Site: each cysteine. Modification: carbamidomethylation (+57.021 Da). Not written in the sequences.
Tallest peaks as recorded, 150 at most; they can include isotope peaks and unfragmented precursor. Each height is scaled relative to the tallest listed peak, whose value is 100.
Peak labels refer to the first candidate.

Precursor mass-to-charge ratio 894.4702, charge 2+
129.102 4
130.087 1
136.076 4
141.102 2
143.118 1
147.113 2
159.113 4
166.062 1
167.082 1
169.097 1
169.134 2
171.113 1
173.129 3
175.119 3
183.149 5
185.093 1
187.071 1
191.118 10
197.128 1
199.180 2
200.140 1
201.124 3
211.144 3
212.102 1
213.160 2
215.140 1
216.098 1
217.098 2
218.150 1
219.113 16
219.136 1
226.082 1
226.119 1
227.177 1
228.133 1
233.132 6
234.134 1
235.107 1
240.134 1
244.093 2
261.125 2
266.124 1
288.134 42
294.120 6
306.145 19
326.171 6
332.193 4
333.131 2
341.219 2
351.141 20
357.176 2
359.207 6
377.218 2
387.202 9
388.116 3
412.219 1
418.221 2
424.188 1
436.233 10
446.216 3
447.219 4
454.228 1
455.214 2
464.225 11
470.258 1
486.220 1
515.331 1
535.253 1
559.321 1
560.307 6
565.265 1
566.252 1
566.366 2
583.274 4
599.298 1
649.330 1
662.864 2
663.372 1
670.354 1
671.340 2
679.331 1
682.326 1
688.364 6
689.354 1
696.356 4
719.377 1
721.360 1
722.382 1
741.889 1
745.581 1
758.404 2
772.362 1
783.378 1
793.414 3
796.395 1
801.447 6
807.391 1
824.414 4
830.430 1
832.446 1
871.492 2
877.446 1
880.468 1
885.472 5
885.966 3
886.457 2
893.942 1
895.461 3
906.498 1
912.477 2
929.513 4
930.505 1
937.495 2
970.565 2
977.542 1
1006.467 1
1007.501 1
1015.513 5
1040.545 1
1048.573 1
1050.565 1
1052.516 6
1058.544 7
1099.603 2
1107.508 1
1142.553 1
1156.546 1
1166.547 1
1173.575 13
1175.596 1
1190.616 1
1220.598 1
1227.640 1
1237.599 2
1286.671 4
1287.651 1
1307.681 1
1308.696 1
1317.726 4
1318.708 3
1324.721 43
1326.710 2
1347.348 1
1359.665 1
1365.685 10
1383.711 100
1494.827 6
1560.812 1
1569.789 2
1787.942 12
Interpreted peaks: y1 = 147.113, y2 = 218.150, y3 = 332.193, y4 = 447.219, y5 = 560.307, y6 = 688.364, y7 = 801.447, y8 = 929.513, y9 = 1058.544, y10 = 1173.575, y11 = 1286.671, y12 = 1383.711, y13 2+ = 741.889, y14 = 1569.789, b2 = 219.113, b3 = 306.145, y1-H2O = 129.102, y1-NH3 = 130.087, y2-H2O = 200.140, y2-NH3 = 201.124, y6-H2O = 670.354, y6-NH3 = 671.340, y8-NH3 = 912.477, y9-H2O = 1040.545, y10-NH3 = 1156.546, y12-H2O = 1365.685, b3-H2O = 288.134, b4-H2O = 387.202, a2 = 191.118, prec-H2O 2+ = 885.472, internal VP-CO = 169.134, internal PL-CO = 183.149, internal VP = 197.128, internal PL = 211.144, internal FS-H2O = 217.098, internal FS = 235.107, internal PLD = 326.171, internal QLD = 357.176, internal PLDE = 455.214, internal LQLD = 470.258, internal LDEQ = 486.220, internal PLDEQ = 583.274, internal PLDEQL = 696.356, prec-H2O 2+ iso1 = 885.966
Peptide: AFSVPLDEQLQLDNAK
Chance of being right: 90%
Modified residues: none | Matched intensity: 56% | Cleavages seen: 14 of 15 | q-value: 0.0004 | Protein match: Chitin synthase (SMACR_03109, A0A8S8ZZ70) | Position in protein: 687-702 | Observed mass: 1786.926 Da

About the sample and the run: Material from Sordaria macrospora was analysed. Recorded for this sample: material: mycelium; medium: biomalt maize medium (BMM), liquid; time: 3 days growth; extract: anti-TagRFP-T pulldown, in-gel tryptic digest. The proteins were cleaved with trypsin. Spectrometer: Q Exactive HF. The software merged each recognised isotope cluster into one peak at charge 1.